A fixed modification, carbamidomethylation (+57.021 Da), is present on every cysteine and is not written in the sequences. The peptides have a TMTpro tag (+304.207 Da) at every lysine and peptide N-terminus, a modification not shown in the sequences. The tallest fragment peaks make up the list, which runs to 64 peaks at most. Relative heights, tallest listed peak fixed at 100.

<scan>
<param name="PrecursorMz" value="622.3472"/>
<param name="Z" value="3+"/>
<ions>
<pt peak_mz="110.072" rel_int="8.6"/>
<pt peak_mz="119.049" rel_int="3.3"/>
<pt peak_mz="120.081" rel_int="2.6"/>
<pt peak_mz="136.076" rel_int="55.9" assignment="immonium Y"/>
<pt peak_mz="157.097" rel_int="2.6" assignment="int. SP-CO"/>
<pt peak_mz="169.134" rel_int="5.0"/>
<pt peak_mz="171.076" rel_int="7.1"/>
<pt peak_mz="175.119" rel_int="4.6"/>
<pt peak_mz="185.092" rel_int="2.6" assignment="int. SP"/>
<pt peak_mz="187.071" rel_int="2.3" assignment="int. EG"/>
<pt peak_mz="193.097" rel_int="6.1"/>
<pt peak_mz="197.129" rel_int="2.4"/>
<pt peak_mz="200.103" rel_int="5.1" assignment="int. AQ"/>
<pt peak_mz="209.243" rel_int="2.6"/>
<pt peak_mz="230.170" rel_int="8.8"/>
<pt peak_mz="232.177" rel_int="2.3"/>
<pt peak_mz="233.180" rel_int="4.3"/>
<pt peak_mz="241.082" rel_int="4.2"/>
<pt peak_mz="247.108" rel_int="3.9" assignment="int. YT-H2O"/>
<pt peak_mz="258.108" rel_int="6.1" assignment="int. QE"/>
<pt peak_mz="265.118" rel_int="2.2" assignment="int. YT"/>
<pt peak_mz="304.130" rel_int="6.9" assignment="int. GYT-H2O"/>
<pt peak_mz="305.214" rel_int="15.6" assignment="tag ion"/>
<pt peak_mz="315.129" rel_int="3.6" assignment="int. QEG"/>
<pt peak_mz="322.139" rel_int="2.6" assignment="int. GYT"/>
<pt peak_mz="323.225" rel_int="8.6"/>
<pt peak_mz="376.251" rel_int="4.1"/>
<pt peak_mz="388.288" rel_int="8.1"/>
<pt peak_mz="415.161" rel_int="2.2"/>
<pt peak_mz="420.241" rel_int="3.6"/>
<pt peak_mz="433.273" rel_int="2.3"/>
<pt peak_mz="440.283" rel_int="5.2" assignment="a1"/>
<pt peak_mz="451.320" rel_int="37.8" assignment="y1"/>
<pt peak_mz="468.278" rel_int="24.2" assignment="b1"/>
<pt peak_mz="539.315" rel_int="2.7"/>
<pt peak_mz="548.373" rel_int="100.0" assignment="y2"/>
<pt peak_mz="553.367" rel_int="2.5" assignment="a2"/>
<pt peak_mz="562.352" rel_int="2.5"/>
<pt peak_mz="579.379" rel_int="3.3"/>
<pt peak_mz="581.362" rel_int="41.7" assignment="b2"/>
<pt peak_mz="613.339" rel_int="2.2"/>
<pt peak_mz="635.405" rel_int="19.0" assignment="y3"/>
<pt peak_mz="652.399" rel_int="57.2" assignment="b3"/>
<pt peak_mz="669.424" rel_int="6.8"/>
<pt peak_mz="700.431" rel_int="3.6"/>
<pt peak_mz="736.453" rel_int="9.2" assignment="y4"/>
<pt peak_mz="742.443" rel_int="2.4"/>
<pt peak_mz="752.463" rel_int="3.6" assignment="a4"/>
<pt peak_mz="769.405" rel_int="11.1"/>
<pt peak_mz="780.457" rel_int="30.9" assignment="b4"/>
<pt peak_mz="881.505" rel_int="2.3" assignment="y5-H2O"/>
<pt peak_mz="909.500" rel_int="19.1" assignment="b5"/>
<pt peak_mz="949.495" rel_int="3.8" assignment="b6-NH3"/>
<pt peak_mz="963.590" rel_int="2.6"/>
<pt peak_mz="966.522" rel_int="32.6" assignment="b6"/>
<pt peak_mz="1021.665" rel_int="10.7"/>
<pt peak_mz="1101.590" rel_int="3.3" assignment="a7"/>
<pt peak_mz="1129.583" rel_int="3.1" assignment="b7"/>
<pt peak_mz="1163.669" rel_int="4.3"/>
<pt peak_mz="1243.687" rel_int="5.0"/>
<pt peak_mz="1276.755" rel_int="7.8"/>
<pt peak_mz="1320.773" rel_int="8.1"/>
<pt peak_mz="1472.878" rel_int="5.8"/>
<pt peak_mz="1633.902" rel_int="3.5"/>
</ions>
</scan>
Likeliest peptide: YLAQEGYTSPK (firm, 99%)
PTMs: only the fixed ones; Calculated mass: 1864.0228 Da; Mass error: -1.6 ppm; Cleavages seen: 10 of 10; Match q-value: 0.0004; Protein: Prolyl endopeptidase (PREP, A0A9F2NVU7); Residues: 536-546; Protein's organism: Python bivittatus; Stretches of unproven order: none

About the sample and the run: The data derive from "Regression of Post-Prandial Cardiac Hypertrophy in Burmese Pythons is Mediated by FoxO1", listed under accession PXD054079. The biological source of the sample is Python bivittatus. The sample: material: heart ventricle tissue; mixed: pooled feeding timepoints (TMT multiplex). Enzyme: trypsin. Which instrument? Q Exactive HF-X. Fragments with a clear isotope pattern were recalculated as singly charged ions.